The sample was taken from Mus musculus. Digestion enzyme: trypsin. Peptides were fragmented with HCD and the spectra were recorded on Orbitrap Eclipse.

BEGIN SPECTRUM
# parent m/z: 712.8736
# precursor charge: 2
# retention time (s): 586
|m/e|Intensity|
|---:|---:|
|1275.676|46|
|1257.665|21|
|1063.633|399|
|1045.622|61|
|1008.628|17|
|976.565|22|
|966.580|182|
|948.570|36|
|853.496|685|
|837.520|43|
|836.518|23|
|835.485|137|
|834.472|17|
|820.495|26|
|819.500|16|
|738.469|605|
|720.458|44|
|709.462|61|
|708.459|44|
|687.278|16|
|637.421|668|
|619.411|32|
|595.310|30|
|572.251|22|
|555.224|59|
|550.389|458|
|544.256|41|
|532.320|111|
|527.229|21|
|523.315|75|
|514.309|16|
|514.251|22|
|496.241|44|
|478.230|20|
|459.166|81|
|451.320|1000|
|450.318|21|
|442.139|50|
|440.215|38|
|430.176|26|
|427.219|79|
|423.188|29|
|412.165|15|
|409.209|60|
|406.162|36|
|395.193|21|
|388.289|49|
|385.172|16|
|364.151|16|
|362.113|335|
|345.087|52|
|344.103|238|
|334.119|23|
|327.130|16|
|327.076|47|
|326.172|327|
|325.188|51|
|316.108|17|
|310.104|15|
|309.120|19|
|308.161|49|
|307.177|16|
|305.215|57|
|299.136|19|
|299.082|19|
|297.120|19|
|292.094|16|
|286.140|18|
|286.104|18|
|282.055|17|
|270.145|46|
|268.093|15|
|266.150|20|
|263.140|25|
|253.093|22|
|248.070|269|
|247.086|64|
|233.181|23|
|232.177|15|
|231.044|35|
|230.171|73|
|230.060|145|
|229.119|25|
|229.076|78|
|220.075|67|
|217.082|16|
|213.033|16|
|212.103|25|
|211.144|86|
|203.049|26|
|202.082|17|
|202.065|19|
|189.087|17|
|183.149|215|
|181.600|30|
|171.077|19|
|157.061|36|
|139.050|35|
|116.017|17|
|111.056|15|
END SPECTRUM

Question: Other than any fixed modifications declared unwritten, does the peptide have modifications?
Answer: Yes: carbamidomethylation on C1 and a TMTpro tag on K10.

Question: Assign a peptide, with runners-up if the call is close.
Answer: C(cam)SNPLDTSVK(tmtpro), probability 99%

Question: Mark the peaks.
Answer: [(171.077, "TS-H2O internal"), (183.149, "PL-CO internal"), (189.087, "TS internal"), (202.082, "SN internal"), (211.144, "PL internal"), (212.103, "NP internal"), (217.082, "DT internal"), (220.075, "a2"), (229.119, "LD internal"), (230.060, "b2-H2O"), (248.070, "b2"), (299.136, "SNP internal"), (305.215, "intact tag"), (325.188, "NPL internal"), (326.172, "PLD internal"), (334.119, "a3"), (344.103, "b3-H2O"), (345.087, "b3-NH3"), (362.113, "b3"), (427.219, "PLDT internal"), (440.215, "NPLD internal"), (442.139, "b4-NH3"), (451.320, "y1"), (459.166, "b4"), (514.251, "PLDTS internal"), (523.315, "y7-H2O^2+"), (532.320, "y7^2+"), (544.256, "a5"), (550.389, "y2"), (555.224, "b5-NH3"), (572.251, "b5"), (619.411, "y3-H2O"), (637.421, "y3"), (687.278, "b6"), (720.458, "y4-H2O"), (738.469, "y4"), (835.485, "y5-H2O"), (853.496, "y5"), (948.570, "y6-H2O"), (966.580, "y6"), (1045.622, "y7-H2O"), (1063.633, "y7")]

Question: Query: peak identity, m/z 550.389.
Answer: Identity of m/z 550.389: y2 - the last 2 residues (VK), charge 1+.

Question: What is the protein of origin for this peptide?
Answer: CTP synthase 1 (Ctps1, P70698), residues 218 to 227.

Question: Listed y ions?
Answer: y1, y2, y3, y4, y5, y6 and y7.

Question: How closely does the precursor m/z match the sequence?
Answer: Error in ppm: +1.7 (calculated m/z 712.8724).